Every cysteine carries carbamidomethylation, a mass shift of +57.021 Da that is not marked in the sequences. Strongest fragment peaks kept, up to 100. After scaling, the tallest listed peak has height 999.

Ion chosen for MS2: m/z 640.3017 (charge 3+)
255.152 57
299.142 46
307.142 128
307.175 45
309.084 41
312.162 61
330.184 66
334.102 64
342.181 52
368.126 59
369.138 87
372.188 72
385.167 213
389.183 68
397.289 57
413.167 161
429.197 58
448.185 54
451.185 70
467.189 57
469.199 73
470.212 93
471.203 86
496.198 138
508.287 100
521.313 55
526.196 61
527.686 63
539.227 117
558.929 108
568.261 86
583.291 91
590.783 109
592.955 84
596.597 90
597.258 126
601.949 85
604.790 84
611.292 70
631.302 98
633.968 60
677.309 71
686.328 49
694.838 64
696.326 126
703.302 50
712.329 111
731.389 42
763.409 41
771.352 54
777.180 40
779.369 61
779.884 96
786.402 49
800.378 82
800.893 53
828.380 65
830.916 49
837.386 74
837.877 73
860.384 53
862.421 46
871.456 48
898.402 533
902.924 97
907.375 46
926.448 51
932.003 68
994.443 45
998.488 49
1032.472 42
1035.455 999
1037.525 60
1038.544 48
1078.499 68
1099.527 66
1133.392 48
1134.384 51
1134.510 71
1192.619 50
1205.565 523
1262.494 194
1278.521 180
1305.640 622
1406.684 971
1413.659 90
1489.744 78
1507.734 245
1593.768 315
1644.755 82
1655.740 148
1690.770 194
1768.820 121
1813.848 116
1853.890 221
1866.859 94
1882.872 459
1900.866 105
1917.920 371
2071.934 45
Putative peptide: N(-nh3)LDSTTVAVHGEEIYCK
ID confidence: 0.60
Runners-up: another sequence or form (prob. 0.40)
Neutral mass: 1917.883 Da
Interpreted peaks:
m/z 307.142: y2
m/z 470.212: y3
m/z 583.291: y4
m/z 712.329: y5
m/z 898.402: y7
m/z 1035.455: y8
m/z 1134.510: y9
m/z 1205.565: y10
m/z 1593.768: y14
m/z 413.167: b4
m/z 1078.499: b11
m/z 694.838: y12-NH3(2+)
m/z 1690.770: y15-H2O
m/z 902.924: y16-NH3(2+)
m/z 496.198: b5-H2O
m/z 597.258: b6-H2O
m/z 696.326: b7-H2O
m/z 429.197: internal GEEI

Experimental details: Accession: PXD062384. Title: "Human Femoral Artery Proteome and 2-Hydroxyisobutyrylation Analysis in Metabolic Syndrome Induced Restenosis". Sample from Homo sapiens. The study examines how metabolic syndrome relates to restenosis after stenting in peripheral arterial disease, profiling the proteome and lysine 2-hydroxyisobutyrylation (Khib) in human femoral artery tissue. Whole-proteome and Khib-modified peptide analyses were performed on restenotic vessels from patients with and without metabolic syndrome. Proteins were proteolysed with trypsin. The mass spectrometer was timsTOF Pro. Peaks come from MaxQuant's processed lists, in which most multiply charged fragments are given as 1+.